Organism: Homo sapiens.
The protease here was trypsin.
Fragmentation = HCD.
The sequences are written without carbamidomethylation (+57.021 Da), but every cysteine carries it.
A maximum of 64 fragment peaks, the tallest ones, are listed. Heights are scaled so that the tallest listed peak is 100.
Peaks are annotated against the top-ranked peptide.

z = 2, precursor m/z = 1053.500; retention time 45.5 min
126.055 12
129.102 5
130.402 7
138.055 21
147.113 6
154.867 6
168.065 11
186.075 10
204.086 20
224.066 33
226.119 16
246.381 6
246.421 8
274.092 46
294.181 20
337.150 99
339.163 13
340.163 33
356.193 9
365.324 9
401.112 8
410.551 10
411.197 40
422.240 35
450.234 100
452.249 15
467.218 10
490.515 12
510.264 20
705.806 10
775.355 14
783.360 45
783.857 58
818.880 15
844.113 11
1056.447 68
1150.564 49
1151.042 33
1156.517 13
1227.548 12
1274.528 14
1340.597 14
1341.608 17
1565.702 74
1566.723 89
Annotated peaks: 147.113 is y1, 294.181 is y2, 1156.517 is y10, 1227.548 is y11, 1341.608 is y12, 1566.723 is y14, 783.857 is y14++, 356.193 is b3, 129.102 is y1-H2O, 775.355 is y14-NH3++, 339.163 is b3-NH3, 452.249 is b4-NH3, 340.163 is int PQN
Match: QNLLAPQNAVSSEETN(+0.98)DFK
How sure: low
Close rivals: Q(+0.98)NLLAPQNAVSSEETNDFK [very low]; QNLLAPQN(+0.98)AVSSEETNDFK [very low]; QN(+0.98)LLAPQNAVSSEETNDFK [very low]
These differ only in where the modification sits.
Protein match: Osteopontin (SPP1, P10451); Taxon: Homo sapiens